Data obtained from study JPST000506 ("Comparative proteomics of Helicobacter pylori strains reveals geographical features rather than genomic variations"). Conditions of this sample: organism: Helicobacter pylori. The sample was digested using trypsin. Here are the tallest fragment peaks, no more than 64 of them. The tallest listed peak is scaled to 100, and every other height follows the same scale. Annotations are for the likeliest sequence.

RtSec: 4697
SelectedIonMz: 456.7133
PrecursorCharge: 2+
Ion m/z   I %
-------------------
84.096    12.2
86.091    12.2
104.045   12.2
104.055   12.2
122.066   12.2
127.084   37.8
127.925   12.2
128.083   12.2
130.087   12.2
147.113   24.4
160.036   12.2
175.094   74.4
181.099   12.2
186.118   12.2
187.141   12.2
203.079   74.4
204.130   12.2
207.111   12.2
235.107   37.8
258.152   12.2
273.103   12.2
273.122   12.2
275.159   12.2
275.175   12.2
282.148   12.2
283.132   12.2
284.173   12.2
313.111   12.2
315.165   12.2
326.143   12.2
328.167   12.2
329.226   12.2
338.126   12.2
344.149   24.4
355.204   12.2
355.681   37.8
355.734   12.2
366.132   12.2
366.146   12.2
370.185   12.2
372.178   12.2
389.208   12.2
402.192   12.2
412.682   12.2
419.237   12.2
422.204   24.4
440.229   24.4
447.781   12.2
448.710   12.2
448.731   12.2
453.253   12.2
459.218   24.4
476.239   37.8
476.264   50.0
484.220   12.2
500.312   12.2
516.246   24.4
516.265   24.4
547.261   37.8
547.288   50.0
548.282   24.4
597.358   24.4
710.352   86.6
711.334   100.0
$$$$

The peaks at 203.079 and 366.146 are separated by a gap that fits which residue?
Gap 163.067: tyrosine (Y), residue mass 163.063.

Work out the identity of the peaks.
y(1) +K = 147.113, y(2) +G = 204.130, y(3) +A = 275.175, y(4) +N = 389.208, y(5) +S = 476.239, y(6) +A = 547.288, y(7) +Y = 710.352, y(7)²⁺ = 355.681, b(2) +AM = 203.079, b(3) +Y = 366.146, y(1)-NH3 = 130.087, y(3)-NH3 = 258.152, y(4)-NH3 = 372.178, y(5)-NH3 = 459.218, y(8)-NH3²⁺ = 412.682, a(2) = 175.094, internal ASN = 273.122, immonium M = 104.055, y(6) iso1 = 548.282

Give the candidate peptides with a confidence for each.
1) AMYASNAGK (confidence 99%)